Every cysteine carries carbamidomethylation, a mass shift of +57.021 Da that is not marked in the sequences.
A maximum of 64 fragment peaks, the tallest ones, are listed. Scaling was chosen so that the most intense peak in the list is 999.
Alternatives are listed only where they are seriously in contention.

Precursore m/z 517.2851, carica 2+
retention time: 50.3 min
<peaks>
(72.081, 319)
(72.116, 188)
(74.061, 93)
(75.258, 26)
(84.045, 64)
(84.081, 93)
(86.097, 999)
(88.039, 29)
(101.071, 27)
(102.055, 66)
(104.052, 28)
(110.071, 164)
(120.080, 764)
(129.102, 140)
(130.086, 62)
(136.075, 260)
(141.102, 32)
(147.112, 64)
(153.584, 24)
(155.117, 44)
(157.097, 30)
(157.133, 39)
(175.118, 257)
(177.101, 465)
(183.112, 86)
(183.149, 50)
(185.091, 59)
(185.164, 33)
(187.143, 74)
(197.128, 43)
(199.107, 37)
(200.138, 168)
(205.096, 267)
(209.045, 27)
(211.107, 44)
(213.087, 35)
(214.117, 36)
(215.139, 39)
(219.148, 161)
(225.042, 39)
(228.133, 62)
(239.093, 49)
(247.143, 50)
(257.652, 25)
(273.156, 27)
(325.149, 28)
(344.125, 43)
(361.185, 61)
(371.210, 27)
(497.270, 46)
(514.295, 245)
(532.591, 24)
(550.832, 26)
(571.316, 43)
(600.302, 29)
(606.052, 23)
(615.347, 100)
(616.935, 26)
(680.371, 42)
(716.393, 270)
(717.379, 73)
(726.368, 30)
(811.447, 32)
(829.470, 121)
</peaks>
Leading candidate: GFLTTPIER
Match probability: 99%
Mods: none
Protein: Multidrug efflux system protein (NITMOv2_0022, A0A0K2G680)
Position in protein: 62-70
Taxon: Nitrospira moscoviensis
Stretches of unproven order: G1-F2, P6-E8
Explained peaks:
Imm-T: 74.061
Imm-E-H2O: 84.045
Imm-L/I: 86.097
Imm-E: 102.055
Imm-F: 120.080
y1: 175.118
a2: 177.101
internal LT-CO: 187.143
internal LT-H2O: 197.128
internal TP: 199.107
b2: 205.096
internal LT: 215.139
y4 2+: 257.652
y4-NH3: 497.270
y4: 514.295
y5: 615.347
y6: 716.393
y7: 829.470

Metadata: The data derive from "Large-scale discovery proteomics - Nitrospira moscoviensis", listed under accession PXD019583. The sample derives from Nitrospira moscoviensis. Sample details: run type: fraction series; strain: M-1; genome: NZ_CP011801.1; material: cells; medium: NOB mineral salts medium with nitrite; setting: membrane bioreactor, steady state; extract: soluble protein fraction, high pH reversed-phase fractionated; fraction: high pH fraction 5. The digesting enzyme was trypsin. The instrument in this experiment was Q Exactive.